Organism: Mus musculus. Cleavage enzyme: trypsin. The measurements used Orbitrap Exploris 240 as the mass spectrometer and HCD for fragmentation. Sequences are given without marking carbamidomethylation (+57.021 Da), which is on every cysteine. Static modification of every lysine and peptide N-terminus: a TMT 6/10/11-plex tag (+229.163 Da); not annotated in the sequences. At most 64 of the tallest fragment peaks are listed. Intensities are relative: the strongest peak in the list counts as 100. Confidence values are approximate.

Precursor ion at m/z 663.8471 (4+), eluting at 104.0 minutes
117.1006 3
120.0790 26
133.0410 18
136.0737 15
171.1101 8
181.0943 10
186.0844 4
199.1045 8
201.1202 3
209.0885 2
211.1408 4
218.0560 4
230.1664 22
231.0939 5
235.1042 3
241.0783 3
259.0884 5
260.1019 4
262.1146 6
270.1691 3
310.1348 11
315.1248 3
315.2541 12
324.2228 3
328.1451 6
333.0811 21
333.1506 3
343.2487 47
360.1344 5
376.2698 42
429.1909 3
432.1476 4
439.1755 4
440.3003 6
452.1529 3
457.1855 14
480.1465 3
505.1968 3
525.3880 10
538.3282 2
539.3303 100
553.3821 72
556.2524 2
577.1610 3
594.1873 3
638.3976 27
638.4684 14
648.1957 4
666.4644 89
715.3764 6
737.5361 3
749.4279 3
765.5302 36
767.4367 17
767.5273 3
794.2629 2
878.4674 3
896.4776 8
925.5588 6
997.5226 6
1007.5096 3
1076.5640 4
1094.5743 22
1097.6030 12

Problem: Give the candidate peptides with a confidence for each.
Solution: IPLIVCGDFNAEPTEEVYK, 0.99

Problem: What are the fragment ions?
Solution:
376.2698 → y1
539.3303 → y2
270.1691 → y2++
638.3976 → y3
767.4367 → y4
896.4776 → y5
997.5226 → y6
1094.5743 → y7
343.2487 → b1
440.3003 → b2
553.3821 → b3
666.4644 → b4
765.5302 → b5
925.5588 → b6
1097.6030 → b8
749.4279 → y4-H2O
878.4674 → y5-H2O
1076.5640 → y7-H2O
315.2541 → a1
525.3880 → a3
638.4684 → a4
737.5361 → a5
171.1101 → int(PT-CO)
181.0943 → int(PT-H2O)
186.0844 → int(NA)
199.1045 → int(PT)
211.1408 → int(PL)
218.0560 → int(CG)
231.0939 → int(TE)
241.0783 → int(EE-H2O)
259.0884 → int(EE)
260.1019 → int(VC)
262.1146 → int(FN)
310.1348 → int(EPT-H2O)
315.1248 → int(NAE)
324.2228 → int(PLI)
328.1451 → int(EPT)
333.0811 → int(CGD)
333.1506 → int(FNA)
360.1344 → int(TEE)
432.1476 → int(VCGD)
457.1855 → int(EPTE)
480.1465 → int(CGDF)
556.2524 → int(PTEEV)
120.0790 → F immonium
133.0410 → C(cam) immonium
136.0737 → Y immonium
230.1664 → whole tag